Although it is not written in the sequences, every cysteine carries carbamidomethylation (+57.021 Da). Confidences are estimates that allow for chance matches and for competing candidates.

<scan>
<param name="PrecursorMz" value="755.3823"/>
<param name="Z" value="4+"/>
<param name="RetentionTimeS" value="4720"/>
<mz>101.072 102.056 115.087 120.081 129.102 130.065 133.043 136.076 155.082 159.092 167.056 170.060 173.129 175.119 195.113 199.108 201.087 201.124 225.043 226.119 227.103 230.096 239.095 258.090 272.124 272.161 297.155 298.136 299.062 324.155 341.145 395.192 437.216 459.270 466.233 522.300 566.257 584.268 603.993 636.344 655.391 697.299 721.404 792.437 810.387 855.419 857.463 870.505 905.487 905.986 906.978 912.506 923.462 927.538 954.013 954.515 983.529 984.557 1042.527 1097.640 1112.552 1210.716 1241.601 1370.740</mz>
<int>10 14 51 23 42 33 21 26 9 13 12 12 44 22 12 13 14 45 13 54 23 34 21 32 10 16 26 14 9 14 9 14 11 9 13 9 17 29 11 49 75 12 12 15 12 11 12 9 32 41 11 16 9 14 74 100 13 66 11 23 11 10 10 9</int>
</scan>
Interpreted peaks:
m/z 101.07: imm(Q)
m/z 102.06: imm(E)
m/z 133.04: imm(C(cam))
m/z 173.13: a2
m/z 175.12: y1
m/z 201.12: b2
m/z 272.12: internal-EAA
m/z 272.16: b3
m/z 297.16: internal-APQ
m/z 324.16: internal-PPE
m/z 395.19: internal-PPEA
m/z 459.27: y4
m/z 466.23: internal-PPEAA
m/z 584.27: internal-PQAGTE
m/z 603.99: y18+++
m/z 636.34: y19+++
m/z 655.39: y6
m/z 721.40: y14++
m/z 792.44: y16++
m/z 855.42: b9
m/z 905.49: y18++
m/z 905.99: y18++ isotope
m/z 927.54: y9
m/z 954.01: y19++
m/z 954.52: y19++ isotope
m/z 984.56: y10
m/z 1097.64: y11
m/z 1210.72: y12
Top candidate: SLAPQAGTEPCPPEAAACLLGGSKPVNLGR
Reliability: high, 99%
Mods: only the fixed ones
Molecular formula: C128H212N38O42S2
Calculated monoisotopic mass: 3017.5063 Da
Intensity explained: 56%
Bond coverage: 14 of 29
Protein's organism: Homo sapiens
Observed mass: 3017.500 Da

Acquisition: Source species: Homo sapiens. Sample details: material: primary macrophages; treatment: influenza A virus infection (H3N2 Udorn); time: 6 h; extract: phosphopeptide enrichment (iron affinity); method: Q Exactive positive DDA top10 HCD, 110 min gradient. The proteins had been digested by trypsin. Fragmentation method: HCD.